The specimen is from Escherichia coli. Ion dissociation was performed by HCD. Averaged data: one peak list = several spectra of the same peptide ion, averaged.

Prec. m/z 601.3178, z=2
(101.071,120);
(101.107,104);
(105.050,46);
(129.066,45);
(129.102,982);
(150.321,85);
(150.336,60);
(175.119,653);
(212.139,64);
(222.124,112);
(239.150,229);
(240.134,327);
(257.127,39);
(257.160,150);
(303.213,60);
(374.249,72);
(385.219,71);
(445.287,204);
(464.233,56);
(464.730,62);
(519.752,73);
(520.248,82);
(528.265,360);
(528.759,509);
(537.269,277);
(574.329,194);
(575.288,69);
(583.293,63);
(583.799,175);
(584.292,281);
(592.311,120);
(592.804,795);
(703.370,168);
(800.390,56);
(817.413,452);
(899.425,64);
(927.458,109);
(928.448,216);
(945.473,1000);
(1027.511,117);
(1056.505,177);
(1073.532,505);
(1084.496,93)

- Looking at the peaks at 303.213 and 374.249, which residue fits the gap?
  Taking the difference yields 71.036, in agreement with alanine (A), residue mass 71.037.

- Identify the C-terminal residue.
  Arginine (R).

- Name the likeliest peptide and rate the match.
  KQQNEEAAKR - 99%

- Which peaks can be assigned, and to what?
  immonium Q = 101.071 | a1 = 101.107 | y1 = 175.119 | b2-H2O = 239.150 | b2-NH3 = 240.134 | int. QQ = 257.127 | b2 = 257.160 | y2 = 303.213 | y3 = 374.249 | b3 = 385.219 | y4 = 445.287 | y8-H2O²⁺ = 464.233 | y8-NH3²⁺ = 464.730 | y9-H2O²⁺ = 528.265 | y9-NH3²⁺ = 528.759 | y9²⁺ = 537.269 | y5 = 574.329 | precursor-H2O²⁺ = 592.311 | precursor-NH3²⁺ = 592.804 | y6 = 703.370 | y7-NH3 = 800.390 | y7 = 817.413 | b8 = 899.425 | y8-H2O = 927.458 | y8-NH3 = 928.448 | y8 = 945.473 | b9 = 1027.511 | y9-NH3 = 1056.505 | y9 = 1073.532

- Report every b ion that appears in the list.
  b2, b3, b8 and b9.

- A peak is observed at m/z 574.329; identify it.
  The peak at m/z 574.329 is assigned to y5, which represents the last 5 residues (EAAKR), charge 1+.